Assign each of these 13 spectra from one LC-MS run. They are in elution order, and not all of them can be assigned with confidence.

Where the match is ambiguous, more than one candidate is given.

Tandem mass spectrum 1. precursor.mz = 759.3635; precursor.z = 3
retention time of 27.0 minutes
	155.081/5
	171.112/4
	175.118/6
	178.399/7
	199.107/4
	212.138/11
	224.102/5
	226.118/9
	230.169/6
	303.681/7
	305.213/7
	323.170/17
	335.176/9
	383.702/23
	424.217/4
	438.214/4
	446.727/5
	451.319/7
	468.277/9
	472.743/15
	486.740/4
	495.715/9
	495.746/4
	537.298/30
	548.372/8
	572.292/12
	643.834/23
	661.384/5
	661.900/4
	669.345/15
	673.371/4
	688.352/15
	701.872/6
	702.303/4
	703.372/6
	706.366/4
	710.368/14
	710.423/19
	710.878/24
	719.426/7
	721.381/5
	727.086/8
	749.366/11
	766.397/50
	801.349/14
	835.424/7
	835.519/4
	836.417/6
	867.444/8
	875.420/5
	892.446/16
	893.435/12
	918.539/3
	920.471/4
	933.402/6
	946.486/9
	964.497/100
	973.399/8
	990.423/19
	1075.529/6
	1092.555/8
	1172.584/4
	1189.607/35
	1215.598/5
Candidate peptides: {"(tmtpro)-YS(ph)PSNGPPQPTPPPHYR": "98%"}
Matched intensity: 66% | Taxon: Homo sapiens | Residues the ladder does not order: S2-N5, P14-Y16
Fragment annotation:
int. GP 155.08
int. PT-CO 171.11
y1 175.12
int. PT 199.11
int. PQ 226.12
whole tag 305.21
int. PPQ 323.17
y5^2 335.18
y6^2 383.70
int. PQPT 424.22
b1 468.28
b2-H3PO4 537.30
y4 572.29
y11^2 643.83
y5 669.35
b4-H3PO4 721.38
y6-NH3 749.37
y6 766.40
b4-H2O 801.35
b5-H3PO4 835.42
y7 867.44
b6-H3PO4 892.45
b5 933.40
y8-H2O 946.49
y8 964.50
b6-NH3 973.40
b6 990.42
y9-NH3 1075.53
y9 1092.56
y10-NH3 1172.58
y10 1189.61

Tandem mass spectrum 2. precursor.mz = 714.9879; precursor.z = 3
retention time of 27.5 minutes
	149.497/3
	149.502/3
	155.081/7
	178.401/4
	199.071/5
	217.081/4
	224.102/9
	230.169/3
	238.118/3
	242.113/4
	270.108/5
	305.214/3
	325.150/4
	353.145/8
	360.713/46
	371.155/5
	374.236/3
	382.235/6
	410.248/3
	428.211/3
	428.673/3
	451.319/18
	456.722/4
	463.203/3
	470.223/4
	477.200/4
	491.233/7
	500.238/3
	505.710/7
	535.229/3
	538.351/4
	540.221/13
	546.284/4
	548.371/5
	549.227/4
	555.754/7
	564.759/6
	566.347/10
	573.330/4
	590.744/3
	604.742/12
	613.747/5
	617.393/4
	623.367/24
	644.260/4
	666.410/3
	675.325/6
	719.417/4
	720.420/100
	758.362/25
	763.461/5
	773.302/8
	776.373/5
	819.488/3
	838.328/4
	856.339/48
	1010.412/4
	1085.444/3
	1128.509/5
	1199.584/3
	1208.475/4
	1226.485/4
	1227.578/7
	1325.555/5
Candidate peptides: {"(tmtpro)-S(ph)GDET(ph)PGSEVPGDK(tmtpro)": "99%"}
Matched intensity: 62% | Taxon: Homo sapiens | Residues the ladder does not order: S1-D3, T5-E9
Fragment annotation:
int. PG 155.08
int. SE-H2O 199.07
int. SE 217.08
int. PGS-H2O 224.10
int. PGS 242.11
int. PGD 270.11
whole tag 305.21
y4^2 360.71
int. PGSE 371.16
y5^2 410.25
y1 451.32
int. PGSEV 470.22
b3-H3PO4 546.28
y2 566.35
y3 623.37
b3 644.26
b4-H3PO4 675.33
y4 720.42
b4 773.30
y5 819.49
b5-H3PO4 856.34
b7-H3PO4 1010.41
b9-H3PO4 1226.49
b10-H3PO4 1325.56

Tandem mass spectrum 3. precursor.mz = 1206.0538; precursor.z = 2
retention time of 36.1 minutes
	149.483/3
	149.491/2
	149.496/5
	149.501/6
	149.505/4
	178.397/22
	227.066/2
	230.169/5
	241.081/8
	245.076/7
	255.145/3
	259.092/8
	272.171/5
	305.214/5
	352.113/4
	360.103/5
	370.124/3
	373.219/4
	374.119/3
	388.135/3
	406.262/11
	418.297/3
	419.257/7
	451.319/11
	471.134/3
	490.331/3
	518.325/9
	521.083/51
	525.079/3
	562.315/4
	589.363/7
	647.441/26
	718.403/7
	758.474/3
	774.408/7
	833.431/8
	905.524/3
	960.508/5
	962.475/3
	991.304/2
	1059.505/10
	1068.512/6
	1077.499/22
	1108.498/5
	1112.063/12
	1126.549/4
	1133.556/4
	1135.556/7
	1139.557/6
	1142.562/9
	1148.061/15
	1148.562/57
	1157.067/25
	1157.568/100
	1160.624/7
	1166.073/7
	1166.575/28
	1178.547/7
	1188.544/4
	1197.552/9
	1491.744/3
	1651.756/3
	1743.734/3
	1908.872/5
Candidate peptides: {"(tmtpro)-TSS(ph)TC(cam)SNESLSVGGTSVTPR": "30%", "(tmtpro)-TS(ph)STC(cam)SNESLSVGGTSVTPR": "25%", "(tmtpro)-TSSTC(cam)S(ph)NESLSVGGTSVTPR": "25%", "(tmtpro)-TSST(ph)C(cam)SNESLSVGGTSVTPR": "10%"}
The peaks do not settle the modification site.
Taxon: Homo sapiens
Fragment annotation, assuming the first:
y2-NH3 255.15
y2 272.17
whole tag 305.21
y3 373.22
b1 406.26
b3-H3PO4 562.32
y8 774.41
y10 960.51
precursor-H3PO4^2 1157.07
y12 1160.62
precursor-NH3^2 1197.55

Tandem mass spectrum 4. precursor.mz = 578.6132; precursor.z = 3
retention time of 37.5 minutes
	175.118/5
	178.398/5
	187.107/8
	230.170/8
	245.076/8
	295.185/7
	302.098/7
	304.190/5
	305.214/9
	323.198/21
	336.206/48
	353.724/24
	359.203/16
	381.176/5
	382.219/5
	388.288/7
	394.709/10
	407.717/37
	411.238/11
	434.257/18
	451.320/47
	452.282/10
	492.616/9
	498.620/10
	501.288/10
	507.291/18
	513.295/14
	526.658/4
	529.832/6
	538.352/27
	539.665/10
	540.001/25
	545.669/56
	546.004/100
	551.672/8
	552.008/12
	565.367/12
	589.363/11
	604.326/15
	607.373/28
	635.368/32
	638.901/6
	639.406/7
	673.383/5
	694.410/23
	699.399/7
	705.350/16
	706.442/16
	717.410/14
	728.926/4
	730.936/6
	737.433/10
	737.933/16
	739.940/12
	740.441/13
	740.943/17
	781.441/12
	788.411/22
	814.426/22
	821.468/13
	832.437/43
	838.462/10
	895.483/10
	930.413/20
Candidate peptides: {"(tmtpro)-ETS(ph)LDVS(ph)SK(tmtpro)": "60%", "(tmtpro)-ET(ph)SLDVS(ph)SK(tmtpro)": "35%"}
The peaks do not settle the modification site.
Taxon: Homo sapiens
Fragment annotation, assuming the first:
y3-H3PO4^2 304.19
whole tag 305.21
y4-H3PO4^2 353.72
y5-H3PO4^2 411.24
b1 434.26
y1 451.32
y2 538.35
b3-H3PO4 604.33
y3-H3PO4 607.37
y3 705.35
y4-H3PO4 706.44
b4-H3PO4 717.41
y5-H3PO4 821.47
b5-H3PO4 832.44
b5 930.41

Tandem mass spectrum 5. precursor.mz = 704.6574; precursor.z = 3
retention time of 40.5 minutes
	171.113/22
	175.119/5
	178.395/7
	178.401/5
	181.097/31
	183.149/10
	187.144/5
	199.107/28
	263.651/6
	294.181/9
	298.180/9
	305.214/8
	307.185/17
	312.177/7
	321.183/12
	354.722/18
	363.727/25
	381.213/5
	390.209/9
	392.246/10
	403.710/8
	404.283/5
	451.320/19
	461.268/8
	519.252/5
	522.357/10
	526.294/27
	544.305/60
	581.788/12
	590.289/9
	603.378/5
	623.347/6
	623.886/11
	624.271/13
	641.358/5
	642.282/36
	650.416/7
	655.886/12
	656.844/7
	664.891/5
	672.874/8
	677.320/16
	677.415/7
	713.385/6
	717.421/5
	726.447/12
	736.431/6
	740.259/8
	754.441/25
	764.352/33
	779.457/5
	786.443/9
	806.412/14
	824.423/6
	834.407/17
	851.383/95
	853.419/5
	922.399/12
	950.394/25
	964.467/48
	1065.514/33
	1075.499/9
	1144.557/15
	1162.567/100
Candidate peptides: {"(tmtpro)-SS(ph)T(ph)PLPTISSSAENTR": "95%"}
Matched intensity: 55% | Taxon: Homo sapiens | Residues the ladder does not order: S2-T3, P4-L5, N14-T15
Fragment annotation:
int. PT-CO 171.11
y1 175.12
int. PT-H2O 181.10
int. PT 199.11
whole tag 305.21
y3 390.21
b1 392.25
b2-H3PO4 461.27
y4 519.25
y11^2 581.79
y5 590.29
b3-H3PO4 642.28
y6 677.32
b3 740.26
y7 764.35
y8 851.38
a5 922.40
b5 950.39
y9 964.47
y10 1065.51
y11-H2O 1144.56
y11 1162.57

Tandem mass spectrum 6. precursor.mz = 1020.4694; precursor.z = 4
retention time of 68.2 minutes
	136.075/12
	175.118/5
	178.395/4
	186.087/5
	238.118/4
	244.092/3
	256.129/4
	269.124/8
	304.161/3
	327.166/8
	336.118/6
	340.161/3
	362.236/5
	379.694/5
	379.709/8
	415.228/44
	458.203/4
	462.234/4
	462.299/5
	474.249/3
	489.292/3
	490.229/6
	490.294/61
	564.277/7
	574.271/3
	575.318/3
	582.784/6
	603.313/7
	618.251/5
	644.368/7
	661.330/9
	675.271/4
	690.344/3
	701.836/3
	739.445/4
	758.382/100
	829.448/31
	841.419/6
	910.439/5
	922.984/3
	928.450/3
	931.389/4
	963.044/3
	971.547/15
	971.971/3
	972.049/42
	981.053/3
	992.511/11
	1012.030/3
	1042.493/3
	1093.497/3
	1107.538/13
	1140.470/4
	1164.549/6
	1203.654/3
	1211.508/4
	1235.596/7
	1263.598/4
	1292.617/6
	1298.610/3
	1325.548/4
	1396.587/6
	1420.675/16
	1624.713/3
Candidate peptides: {"(tmtpro)-GQPGNAYDGAGQPSAAYLSMSQGAVANANST(ph)PPPYER": "90%", "(tmtpro)-GQPGNAYDGAGQPSAAYLSMSQGAVANANS(ph)TPPPYER": "5%"}
The peaks do not settle the modification site.
Matched intensity: 68% | Taxon: Homo sapiens | Residues the ladder does not order: P3-G4, N5-A6, P13-V25, N29-T31, P34-Y35
Fragment annotation, assuming the first:
imm(Y) 136.08
y1 175.12
int. NA 186.09
int. PSA-H2O 238.12
int. DGA 244.09
int. PSA 256.13
int. PGN 269.12
y2 304.16
int. PSAA 327.17
int. YDG 336.12
int. PGNA 340.16
b1 362.24
y6^2 379.69
a2 462.30
int. PSAAY 490.23
b2 490.29
y4 564.28
int. PSAAYL 603.31
int. PGNAYD 618.25
b4 644.37
y5 661.33
y6 758.38
b6 829.45
y7-H3PO4 841.42
y8-H3PO4 928.45
b7 992.51
y9-H3PO4 1042.49
b8 1107.54
y9 1140.47
b9 1164.55
y10 1211.51
b10 1235.60
b11 1292.62
y12-H3PO4 1298.61
y11 1325.55
y12 1396.59
b12 1420.68

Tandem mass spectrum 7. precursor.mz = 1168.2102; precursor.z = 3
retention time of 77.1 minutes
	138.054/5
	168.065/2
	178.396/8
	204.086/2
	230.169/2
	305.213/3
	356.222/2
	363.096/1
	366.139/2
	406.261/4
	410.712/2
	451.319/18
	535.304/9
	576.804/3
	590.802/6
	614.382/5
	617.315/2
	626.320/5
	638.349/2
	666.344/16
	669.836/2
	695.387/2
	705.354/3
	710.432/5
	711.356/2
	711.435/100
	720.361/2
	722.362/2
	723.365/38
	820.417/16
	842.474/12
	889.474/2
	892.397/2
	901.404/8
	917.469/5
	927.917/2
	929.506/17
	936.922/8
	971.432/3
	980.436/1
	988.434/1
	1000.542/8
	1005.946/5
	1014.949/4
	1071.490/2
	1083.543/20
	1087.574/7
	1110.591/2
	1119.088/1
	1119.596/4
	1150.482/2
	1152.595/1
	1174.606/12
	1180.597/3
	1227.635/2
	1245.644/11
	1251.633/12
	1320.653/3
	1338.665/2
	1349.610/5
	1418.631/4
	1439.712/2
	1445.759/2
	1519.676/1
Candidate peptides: {"(tmtpro)-TEMGPPPS(ph)PASTC(cam)SDASSIASSASMPYK(tmtpro)": "99%"}
Matched intensity: 77% | Taxon: Homo sapiens | Residues the ladder does not order: P7-A10, S11-S17, S18-I19
Fragment annotation:
whole tag 305.21
y3^2 356.22
int. C(cam)SD 363.10
b1 406.26
y1 451.32
b2 535.30
y2 614.38
a3 638.35
b3 666.34
b4-H2O 705.35
y3 711.44
b4 723.37
b5 820.42
y4 842.47
a6 889.47
b6 917.47
y5 929.51
y6 1000.54
b8-H3PO4 1083.54
y7 1087.57
y8 1174.61
b9-H3PO4 1180.60
y9-H2O 1227.64
y9 1245.64
b10-H3PO4 1251.63
b11-H3PO4 1338.67
b10 1349.61
b11-H2O 1418.63
b12-H3PO4 1439.71
y11 1445.76
b12-H2O 1519.68

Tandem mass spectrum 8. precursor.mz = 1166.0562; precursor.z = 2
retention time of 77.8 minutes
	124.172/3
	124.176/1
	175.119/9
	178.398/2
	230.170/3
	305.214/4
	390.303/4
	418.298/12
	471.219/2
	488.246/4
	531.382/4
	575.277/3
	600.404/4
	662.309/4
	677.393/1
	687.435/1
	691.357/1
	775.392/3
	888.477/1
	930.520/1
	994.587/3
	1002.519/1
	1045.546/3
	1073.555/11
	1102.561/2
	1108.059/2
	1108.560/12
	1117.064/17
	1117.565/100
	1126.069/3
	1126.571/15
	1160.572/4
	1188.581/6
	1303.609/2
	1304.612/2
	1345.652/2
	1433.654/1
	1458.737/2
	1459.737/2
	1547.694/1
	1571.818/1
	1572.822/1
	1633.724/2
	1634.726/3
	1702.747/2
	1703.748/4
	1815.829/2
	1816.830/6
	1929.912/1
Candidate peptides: {"(tmtpro)-LLS(ph)SNEDDANILSSPTDR": "95%"}
Matched intensity: 44% | Taxon: Homo sapiens | Residues the ladder does not order: S4-E6, P15-D17
Fragment annotation:
y1 175.12
whole tag 305.21
a1 390.30
b1 418.30
y4-NH3 471.22
y4 488.25
b2 531.38
y5 575.28
b3-H3PO4 600.40
y6 662.31
b4-H3PO4 687.44
y7 775.39
y8 888.48
b6-H3PO4 930.52
y9 1002.52
b7-H3PO4 1045.55
y10 1073.56
precursor-H3PO4^2 1117.06
b8-H3PO4 1160.57
y11 1188.58
y12 1303.61
y12+i 1304.61
b10-H3PO4 1345.65
b11-H3PO4 1458.74
b11-H3PO4+i 1459.74
b12-H3PO4 1571.82
b12-H3PO4+i 1572.82
y15 1633.72
y15+i 1634.73
y16-H3PO4 1702.75
y16-H3PO4+i 1703.75
y17-H3PO4 1815.83

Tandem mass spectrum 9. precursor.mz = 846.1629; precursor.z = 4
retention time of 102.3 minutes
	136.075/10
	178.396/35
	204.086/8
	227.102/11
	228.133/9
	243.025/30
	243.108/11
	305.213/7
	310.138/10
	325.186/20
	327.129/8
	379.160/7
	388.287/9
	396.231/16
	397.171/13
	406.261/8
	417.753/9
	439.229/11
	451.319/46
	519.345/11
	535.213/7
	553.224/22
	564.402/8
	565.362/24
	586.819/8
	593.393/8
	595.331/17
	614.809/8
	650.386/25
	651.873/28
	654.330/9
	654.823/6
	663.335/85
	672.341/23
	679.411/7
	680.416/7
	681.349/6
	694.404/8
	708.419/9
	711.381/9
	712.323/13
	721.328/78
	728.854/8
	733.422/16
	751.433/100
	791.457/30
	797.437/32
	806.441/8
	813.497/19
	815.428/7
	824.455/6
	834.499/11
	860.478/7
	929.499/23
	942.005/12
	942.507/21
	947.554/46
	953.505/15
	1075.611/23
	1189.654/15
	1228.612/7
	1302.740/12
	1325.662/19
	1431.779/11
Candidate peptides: {"(tmtpro)-TLMTPVQNLEQSYMPPDSSS(ph)PENK(tmtpro)": "90%", "(tmtpro)-TLMTPVQNLEQSYMPPDS(ph)SSPENK(tmtpro)": "5%"}
The peaks do not settle the modification site.
Matched intensity: 54% | Taxon: Homo sapiens | Residues the ladder does not order: P5-V6, Q11-M14, P15-S20
Fragment annotation, assuming the first:
imm(Y) 136.08
int. PE 227.10
int. VQ 228.13
int. QN 243.11
whole tag 305.21
int. PPD 310.14
int. PVQ 325.19
int. QSY 379.16
y4^2 396.23
int. PPDS 397.17
b1 406.26
int. PVQN 439.23
y1 451.32
b2 519.35
y2 565.36
b3 650.39
y10-H3PO4^2 672.34
y3 694.40
y10-H2O^2 712.32
y10^2 721.33
b4-H2O 733.42
b4 751.43
y4 791.46
y5-H3PO4 860.48
b6 947.55
b7 1075.61
b8 1189.65
b9 1302.74
b10 1431.78

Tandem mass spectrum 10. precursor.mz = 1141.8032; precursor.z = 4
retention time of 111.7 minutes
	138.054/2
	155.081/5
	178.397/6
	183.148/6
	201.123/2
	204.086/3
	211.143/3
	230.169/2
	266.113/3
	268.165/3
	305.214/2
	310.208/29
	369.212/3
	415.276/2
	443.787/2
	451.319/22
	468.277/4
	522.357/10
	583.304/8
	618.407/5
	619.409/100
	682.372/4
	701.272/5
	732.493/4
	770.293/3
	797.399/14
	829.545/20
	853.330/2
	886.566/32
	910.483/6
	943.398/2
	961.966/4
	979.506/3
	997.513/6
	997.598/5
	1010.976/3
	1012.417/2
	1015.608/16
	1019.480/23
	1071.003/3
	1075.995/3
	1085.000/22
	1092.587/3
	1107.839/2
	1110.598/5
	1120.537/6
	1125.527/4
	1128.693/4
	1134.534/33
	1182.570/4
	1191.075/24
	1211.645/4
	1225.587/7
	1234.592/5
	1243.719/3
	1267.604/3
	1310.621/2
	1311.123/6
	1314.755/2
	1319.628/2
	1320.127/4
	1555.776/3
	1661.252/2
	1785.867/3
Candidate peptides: {"(tmtpro)-YDVDLSLTTQDTEHDMVISTS(ph)PSGGSEADIEGPLPAK(tmtpro)": "75%", "(tmtpro)-YDVDLSLTTQDTEHDMVIS(ph)TSPSGGSEADIEGPLPAK(tmtpro)": "10%", "(tmtpro)-YDVDLSLTTQDTEHDMVIST(ph)SPSGGSEADIEGPLPAK(tmtpro)": "5%"}
The peaks do not settle the modification site.
Taxon: Homo sapiens
Fragment annotation, assuming the first:
int. GP 155.08
int. PL-CO 183.15
int. LS 201.12
int. PL 211.14
int. GPL 268.17
whole tag 305.21
y3^2 310.21
y5^2 415.28
y6^2 443.79
y1 451.32
b1 468.28
y2 522.36
b2 583.30
y3 619.41
b3 682.37
y4 732.49
b4 797.40
y5 829.55
y6 886.57
b5 910.48
b14^2 961.97
b6-H2O 979.51
b6 997.51
y7-H2O 997.60
b15-NH3^2 1010.98
y7 1015.61
b15^2 1019.48
b16-H2O^2 1076.00
b16^2 1085.00
b7-H2O 1092.59
b7 1110.60
b17-H2O^2 1125.53
y8 1128.69
b17^2 1134.53
b18-NH3^2 1182.57
b18^2 1191.08
b8 1211.65
b19-H2O^2 1225.59
b19^2 1234.59
y9 1243.72
y10 1314.76
b21-H3PO4^2 1319.63
b21-H3PO4^2+i 1320.13
b11 1555.78
b13 1785.87

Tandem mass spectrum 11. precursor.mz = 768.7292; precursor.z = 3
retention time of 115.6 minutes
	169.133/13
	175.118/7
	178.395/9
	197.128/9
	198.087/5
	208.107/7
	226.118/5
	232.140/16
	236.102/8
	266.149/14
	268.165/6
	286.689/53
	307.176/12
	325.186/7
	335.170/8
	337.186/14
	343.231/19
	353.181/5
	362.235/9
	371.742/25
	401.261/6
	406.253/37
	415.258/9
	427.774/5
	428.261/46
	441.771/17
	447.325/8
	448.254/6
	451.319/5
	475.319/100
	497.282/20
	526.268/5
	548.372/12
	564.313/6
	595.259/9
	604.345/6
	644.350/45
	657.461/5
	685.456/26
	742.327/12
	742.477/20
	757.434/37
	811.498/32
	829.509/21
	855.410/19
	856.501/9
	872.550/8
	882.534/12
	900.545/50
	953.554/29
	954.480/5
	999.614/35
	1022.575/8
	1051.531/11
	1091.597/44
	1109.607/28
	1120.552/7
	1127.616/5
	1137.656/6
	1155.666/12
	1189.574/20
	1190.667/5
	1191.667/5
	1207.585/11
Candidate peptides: {"(tmtpro)-GLPLGSAVSS(ph)PVLFS(ph)PVGR": "95%"}
Matched intensity: 61% | Taxon: Homo sapiens | Residues the ladder does not order: P3-L4, S9-S10, P16-V17
Fragment annotation:
int. PV-CO 169.13
y1 175.12
int. PV 197.13
y2 232.14
int. PLG 268.17
b1 362.24
y4 428.26
a2 447.33
b2 475.32
y5-H3PO4 497.28
y9^2 526.27
y5 595.26
y6-H3PO4 644.35
a4 657.46
b4 685.46
y6 742.33
b5 742.48
y7-H3PO4 757.43
b6-H2O 811.50
b6 829.51
y7 855.41
y8-H3PO4 856.50
a7 872.55
b7-H2O 882.53
b7 900.55
y9-H3PO4 953.55
y8 954.48
b8 999.61
y9 1051.53
y10-H3PO4 1120.55
b10-H3PO4 1155.67
y11-H3PO4 1207.59

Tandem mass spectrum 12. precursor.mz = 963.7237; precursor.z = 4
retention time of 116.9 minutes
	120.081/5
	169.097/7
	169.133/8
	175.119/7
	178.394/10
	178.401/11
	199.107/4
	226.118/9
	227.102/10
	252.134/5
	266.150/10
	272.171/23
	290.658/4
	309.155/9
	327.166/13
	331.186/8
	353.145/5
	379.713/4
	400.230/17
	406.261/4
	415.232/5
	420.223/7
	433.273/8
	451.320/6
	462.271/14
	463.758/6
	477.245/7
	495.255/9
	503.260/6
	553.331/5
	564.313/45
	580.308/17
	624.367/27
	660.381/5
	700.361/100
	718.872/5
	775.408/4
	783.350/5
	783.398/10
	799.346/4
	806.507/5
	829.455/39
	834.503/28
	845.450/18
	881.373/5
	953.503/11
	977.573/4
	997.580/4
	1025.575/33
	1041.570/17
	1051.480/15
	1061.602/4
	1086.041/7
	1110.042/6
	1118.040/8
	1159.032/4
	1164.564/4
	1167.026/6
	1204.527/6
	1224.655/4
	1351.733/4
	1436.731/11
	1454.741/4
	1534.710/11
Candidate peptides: {"(tmtpro)-GAMPPAPVPAGTPAPPGPATMM(ox)PDGTLGLT(ph)PPTTER": "50%", "(tmtpro)-GAMPPAPVPAGTPAPPGPATM(ox)MPDGTLGLT(ph)PPTTER": "40%"}
The peaks do not settle the modification site.
Taxon: Homo sapiens
Fragment annotation, assuming the first:
int. PA 169.10
y1 175.12
int. TP 199.11
int. PAG 226.12
int. PPG 252.13
int. PPA 266.15
int. PAGT 327.17
int. PAPPG 420.22
b2 433.27
int. PPAPV 462.27
int. PAGTPA 495.26
b3 564.31
y6 700.36
y14-H3PO4^2 718.87
y7-H3PO4 783.40
b6 829.46
y7 881.37
y9-H3PO4 953.50
a8 997.58
b8 1025.58
y9 1051.48
y22-H3PO4^2 1118.04
y10 1164.56
y22^2 1167.03
y12-H3PO4 1224.66
b12 1351.73
y14-H3PO4 1436.73
y14 1534.71

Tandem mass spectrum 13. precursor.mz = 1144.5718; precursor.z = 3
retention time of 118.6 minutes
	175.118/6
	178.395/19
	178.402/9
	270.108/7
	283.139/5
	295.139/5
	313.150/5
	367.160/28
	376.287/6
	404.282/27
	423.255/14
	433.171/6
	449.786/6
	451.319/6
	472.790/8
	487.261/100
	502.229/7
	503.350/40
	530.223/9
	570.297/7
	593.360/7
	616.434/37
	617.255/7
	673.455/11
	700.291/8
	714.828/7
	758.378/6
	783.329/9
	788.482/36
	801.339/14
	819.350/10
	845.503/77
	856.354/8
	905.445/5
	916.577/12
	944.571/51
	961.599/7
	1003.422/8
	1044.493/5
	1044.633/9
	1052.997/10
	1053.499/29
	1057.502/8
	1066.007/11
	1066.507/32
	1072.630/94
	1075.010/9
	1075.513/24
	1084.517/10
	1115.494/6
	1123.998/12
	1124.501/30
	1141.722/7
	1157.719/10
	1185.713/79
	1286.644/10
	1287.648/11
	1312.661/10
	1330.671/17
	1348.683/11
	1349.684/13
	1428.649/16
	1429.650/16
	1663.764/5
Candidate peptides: {"(tmtpro)-VVLGDGVQLPPGDYSTTPGGTLFSTT(ph)PGGTR": "95%"}
Matched intensity: 71% | Taxon: Homo sapiens | Residues the ladder does not order: P10-T17, P18-L22, S24-T26, P27-T30
Fragment annotation:
y1 175.12
int. PGD 270.11
int. TPGG 313.15
int. PPGD 367.16
a1 376.29
b1 404.28
int. PGDY 433.17
y5 487.26
b2 503.35
int. PPGDY 530.22
y6-H3PO4 570.30
b3 616.43
int. PPGDYS 617.26
b4 673.46
y14^2 714.83
y8-H3PO4 758.38
b5 788.48
b6 845.50
y8 856.35
y9-H3PO4 905.45
a7 916.58
b7 944.57
y9 1003.42
a8 1044.63
b8 1072.63
y22-H3PO4^2 1075.01
y22-NH3^2 1115.49
y22^2 1124.00
y22^2+i 1124.50
a9 1157.72
b9 1185.71
y14-H3PO4 1330.67
y14 1428.65
y14+i 1429.65

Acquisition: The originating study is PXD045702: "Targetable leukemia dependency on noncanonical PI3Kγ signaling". Species sampled: Homo sapiens. Recorded for this sample: extract: phosphopeptide enrichment (Fe-NTA). Proteolytic enzyme: trypsin. Setup: Orbitrap Fusion Lumos, HCD.